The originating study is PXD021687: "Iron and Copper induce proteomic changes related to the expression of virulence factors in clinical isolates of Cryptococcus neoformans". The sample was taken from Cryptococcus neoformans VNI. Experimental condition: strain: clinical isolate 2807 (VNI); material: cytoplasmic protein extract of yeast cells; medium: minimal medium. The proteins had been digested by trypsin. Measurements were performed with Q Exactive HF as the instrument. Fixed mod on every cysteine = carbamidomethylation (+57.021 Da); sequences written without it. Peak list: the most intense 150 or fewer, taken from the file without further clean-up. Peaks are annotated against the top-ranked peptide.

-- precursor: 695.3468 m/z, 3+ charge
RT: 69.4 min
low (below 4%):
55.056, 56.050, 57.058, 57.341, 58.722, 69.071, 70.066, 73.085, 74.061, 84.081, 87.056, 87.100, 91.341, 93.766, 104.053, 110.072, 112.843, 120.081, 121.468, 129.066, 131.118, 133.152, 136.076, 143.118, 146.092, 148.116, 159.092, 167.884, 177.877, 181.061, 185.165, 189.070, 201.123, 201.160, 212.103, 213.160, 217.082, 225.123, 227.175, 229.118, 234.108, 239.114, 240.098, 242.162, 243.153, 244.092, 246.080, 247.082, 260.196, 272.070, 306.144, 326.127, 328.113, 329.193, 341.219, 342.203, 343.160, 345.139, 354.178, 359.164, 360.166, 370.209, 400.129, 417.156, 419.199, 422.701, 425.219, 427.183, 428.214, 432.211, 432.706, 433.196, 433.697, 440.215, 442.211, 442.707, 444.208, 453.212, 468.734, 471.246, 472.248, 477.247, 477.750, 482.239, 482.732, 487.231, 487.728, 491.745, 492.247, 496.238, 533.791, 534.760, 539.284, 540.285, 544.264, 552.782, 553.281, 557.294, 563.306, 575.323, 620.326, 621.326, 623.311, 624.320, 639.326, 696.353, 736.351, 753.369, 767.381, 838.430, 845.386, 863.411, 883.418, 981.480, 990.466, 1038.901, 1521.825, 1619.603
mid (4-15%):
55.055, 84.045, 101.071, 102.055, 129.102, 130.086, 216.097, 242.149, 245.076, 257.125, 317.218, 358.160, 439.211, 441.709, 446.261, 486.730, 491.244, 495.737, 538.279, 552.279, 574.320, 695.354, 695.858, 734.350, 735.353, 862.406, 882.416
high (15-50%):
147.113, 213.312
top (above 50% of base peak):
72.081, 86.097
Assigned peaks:
y_1 +K: 147.113
y_1^2+: 74.061
y_2 +L: 260.196
y_3 +G: 317.218
y_4 +E: 446.261
y_5 +Q: 574.320
y_6 +C: 734.350
y_7 +Q: 862.406
y_8 +Q: 990.466
y_8^2+: 495.737
y_9^2+ +I: 552.279
b_2 +GM: 189.070
b_3 +H: 326.127
b_4 +L: 439.211
b_5 +V: 538.279
b_6 +T: 639.326
b_7 +N: 753.369
b_8 +E: 882.416
b_8^2+: 441.709
b_9 +V: 981.480
b_9^2+: 491.244
y_1-H2O: 129.102
y_1-NH3: 130.086
y_5-NH3: 557.294
y_7-NH3: 845.386
y_7-H2O^2+: 422.701
y_8-H2O^2+: 486.730
b_8-H2O^2+: 432.706
b_8-NH3^2+: 433.196
b_9-H2O^2+: 482.239
b_9-NH3^2+: 482.732
internal LV-CO: 185.165
internal VT: 201.123
internal LV: 213.160
internal TN: 216.097
internal EV: 229.118
internal IQ: 242.149
internal NE: 244.092
internal QQ: 257.125
internal VIQ: 341.219
internal EVI: 342.203
internal NEV: 343.160
internal TNE: 345.139
internal IQQ: 370.209
internal QQC: 417.156
internal QEGL: 428.214
internal VTNE: 444.208
imm V: 72.081
imm E-H2O: 84.045
imm K-NH3: 84.081
imm L/I: 86.097
imm N: 87.056
imm Q: 101.071
imm E: 102.055
imm M: 104.053
imm H: 110.072
imm V 13C: 73.085
imm L/I 13C: 87.100
y_1 13C: 148.116
internal IQ 13C: 243.153
b_8-NH3^2+ 13C: 433.697
b_4 13C: 440.215
b_8^2+ 13C: 442.211
y_8-H2O^2+ 13C: 487.231
b_9^2+ 13C: 491.745
b_9^2+ 13C2: 492.247
y_8^2+ 13C: 496.238
b_5 13C: 539.284
b_5 13C2: 540.285
y_9^2+ 13C: 552.782
y_9^2+ 13C2: 553.281
y_5 13C: 575.323
y_6 13C: 735.353
y_6 13C2: 736.351
y_7 13C: 863.411
b_8 13C: 883.418
Peptide call: GMHLVTNEVIQQCQEGLK
Est. probability: 99%
Molecular formula: C87H146N26O29S2
Calculated mass: 2083.0190 Da
Precursor error: -0.2 ppm
Intensity explained: 75%
Backbone bonds with an ion: 16 of 17
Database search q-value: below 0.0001
From protein: Secondary thiamine-phosphate synthase enzyme (CNAG_00400, J9VEQ6)
Residues: 15-32
Stretches of unproven order: G1-M2